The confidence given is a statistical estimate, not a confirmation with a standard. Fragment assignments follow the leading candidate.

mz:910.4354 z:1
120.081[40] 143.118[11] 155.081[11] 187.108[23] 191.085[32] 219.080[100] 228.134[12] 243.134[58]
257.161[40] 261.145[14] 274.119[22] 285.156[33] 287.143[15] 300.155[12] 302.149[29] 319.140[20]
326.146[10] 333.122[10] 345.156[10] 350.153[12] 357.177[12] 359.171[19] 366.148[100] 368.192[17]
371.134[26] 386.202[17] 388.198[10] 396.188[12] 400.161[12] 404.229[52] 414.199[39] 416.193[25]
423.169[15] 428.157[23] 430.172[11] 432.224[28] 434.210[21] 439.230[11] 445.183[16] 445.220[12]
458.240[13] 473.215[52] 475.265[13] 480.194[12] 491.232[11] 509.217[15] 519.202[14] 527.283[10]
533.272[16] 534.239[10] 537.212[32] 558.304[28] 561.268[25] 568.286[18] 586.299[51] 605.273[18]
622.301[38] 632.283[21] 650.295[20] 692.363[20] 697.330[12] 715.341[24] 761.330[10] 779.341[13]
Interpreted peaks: 261.145 is y2, 692.363 is y7, 219.080 is b2, 366.148 is b3, 423.169 is b4, 480.194 is b5, 537.212 is b6, 650.295 is b7, 779.341 is b8, 243.134 is y2-H2O, 527.283 is y6-H2O, 155.081 is b2-CH4SO, 302.149 is b3-CH4SO, 359.171 is b4-CH4SO, 416.193 is b5-CH4SO, 473.215 is b6-CH4SO, 519.202 is b6-H2O, 586.299 is b7-CH4SO, 632.283 is b7-H2O, 715.341 is b8-CH4SO, 761.330 is b8-H2O, 191.085 is a2, 509.217 is a6, 622.301 is a7, 228.134 is internal GGL, 285.156 is internal GGGL, 300.155 is internal GLE, 319.140 is internal FGGG, 357.177 is internal GGLE, 120.081 is Imm-F
Putative IDs:
1. M[Oxidation]AFGGGLEL (confident)
Modified residues: oxidation on M1
Calculated mass: 909.4266 Da
Error: +1.7 ppm
Matched intensity: 58%
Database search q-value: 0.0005
Source protein: Peroxisomal bifunctional enzyme (EHHADH, Q08426)
Location: 97-105
Organism: Homo sapiens
Stretches of unproven order: M1-A2

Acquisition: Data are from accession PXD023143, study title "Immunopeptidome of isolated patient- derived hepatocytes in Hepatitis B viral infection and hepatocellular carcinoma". Organism: Homo sapiens. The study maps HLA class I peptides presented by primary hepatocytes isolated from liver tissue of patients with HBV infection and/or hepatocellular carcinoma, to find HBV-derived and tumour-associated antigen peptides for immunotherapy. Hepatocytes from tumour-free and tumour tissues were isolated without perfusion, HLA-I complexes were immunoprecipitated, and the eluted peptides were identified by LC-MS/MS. No protease step here; the peptides were measured undigested. Recorded with HCD fragmentation (instrument: Orbitrap Fusion Lumos).